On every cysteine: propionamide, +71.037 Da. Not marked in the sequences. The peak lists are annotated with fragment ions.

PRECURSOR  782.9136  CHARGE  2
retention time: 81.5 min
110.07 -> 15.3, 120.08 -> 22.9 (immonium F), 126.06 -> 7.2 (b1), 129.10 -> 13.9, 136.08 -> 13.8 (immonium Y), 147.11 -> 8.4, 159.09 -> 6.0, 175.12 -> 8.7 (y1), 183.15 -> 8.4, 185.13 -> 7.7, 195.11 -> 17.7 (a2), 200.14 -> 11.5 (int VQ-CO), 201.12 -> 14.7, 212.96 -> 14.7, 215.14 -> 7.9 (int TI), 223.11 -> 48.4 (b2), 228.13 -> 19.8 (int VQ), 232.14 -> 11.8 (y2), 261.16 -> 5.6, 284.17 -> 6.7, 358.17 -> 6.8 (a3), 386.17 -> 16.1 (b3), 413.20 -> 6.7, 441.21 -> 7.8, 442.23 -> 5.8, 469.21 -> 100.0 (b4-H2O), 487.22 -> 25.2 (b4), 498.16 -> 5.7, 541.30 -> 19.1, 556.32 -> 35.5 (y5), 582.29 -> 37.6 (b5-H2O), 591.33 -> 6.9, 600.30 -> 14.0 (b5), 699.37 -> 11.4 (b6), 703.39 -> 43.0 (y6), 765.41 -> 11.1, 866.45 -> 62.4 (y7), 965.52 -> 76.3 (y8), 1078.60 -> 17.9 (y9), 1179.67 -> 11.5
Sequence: [Formyl]-PPYTIVYFPVQGR (confidence 85%)
Mass error: +2.6 ppm
Intensity explained: 78%
Neutral mass: 1563.813 Da
Order not fixed by the main ion series: P9-Q11

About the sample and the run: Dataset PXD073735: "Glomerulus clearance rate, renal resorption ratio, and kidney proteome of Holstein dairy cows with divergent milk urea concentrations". Sample: Bos taurus. Enzyme used for proteolysis: trypsin. Acquisition instrument: Q Exactive HF.